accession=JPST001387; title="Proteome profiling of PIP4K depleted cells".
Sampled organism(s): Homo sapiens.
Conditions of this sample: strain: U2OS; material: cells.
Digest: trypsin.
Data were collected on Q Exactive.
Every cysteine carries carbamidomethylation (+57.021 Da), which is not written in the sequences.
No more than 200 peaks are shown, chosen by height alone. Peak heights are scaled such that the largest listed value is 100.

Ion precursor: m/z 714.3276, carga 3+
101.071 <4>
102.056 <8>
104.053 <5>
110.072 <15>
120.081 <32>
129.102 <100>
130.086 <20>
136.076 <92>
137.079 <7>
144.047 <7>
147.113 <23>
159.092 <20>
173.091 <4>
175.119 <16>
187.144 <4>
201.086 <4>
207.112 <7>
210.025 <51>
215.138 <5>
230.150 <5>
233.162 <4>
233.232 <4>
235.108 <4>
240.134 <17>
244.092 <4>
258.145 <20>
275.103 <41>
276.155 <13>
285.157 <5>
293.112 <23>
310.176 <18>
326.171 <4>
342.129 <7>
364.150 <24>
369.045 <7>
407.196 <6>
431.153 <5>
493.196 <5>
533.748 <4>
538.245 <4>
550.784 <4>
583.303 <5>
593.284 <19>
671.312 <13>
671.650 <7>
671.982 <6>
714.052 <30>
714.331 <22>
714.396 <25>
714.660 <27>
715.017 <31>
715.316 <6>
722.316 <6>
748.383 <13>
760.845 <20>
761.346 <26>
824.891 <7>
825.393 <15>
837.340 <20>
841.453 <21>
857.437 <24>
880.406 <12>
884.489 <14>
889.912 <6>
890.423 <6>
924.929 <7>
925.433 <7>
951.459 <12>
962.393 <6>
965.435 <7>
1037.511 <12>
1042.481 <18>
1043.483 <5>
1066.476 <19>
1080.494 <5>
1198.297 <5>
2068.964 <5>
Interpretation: [Acetyl]-SYAEKPDEITKDEWMEK
Chance of being right: 0.99
Chemical formula: C94H141N21O34S
Calculated mass: 2139.9671 Da
Backbone bonds with an ion: 14 of 16
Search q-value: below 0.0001
Organism: Homo sapiens
Assigned peaks:
m/z 102.056: a1
m/z 104.053: immonium M
m/z 129.102: y1-H2O
m/z 130.086: y1-NH3
m/z 136.076: immonium Y
m/z 137.079: immonium Y 13C
m/z 147.113: y1
m/z 159.092: immonium W
m/z 173.091: int AE-CO
m/z 187.144: int IT-CO
m/z 201.086: int AE
m/z 207.112: int YA-CO
m/z 215.138: int IT
m/z 230.150: int TK
m/z 235.108: int YA
m/z 258.145: y2-H2O
m/z 275.103: b2-H2O
m/z 276.155: y2
m/z 293.112: b2
m/z 342.129: int PDE
m/z 364.150: b3
m/z 407.196: y3
m/z 431.153: int DEW
m/z 493.196: b4
m/z 533.748: y8^2+
m/z 538.245: b9^2+
m/z 593.284: y4
m/z 671.312: y16^3+
m/z 671.650: y16^3+ 13C
m/z 671.982: y16^3+ 13C2
m/z 714.331: parent^3+
m/z 714.660: parent^3+ 13C
m/z 722.316: y5
m/z 760.845: y12^2+
m/z 761.346: y12^2+ 13C
m/z 824.891: y13^2+
m/z 837.340: y6
m/z 880.406: y14-H2O^2+
m/z 924.929: y15^2+
m/z 925.433: y15^2+ 13C
m/z 962.393: b8
m/z 965.435: y7
m/z 1066.476: y8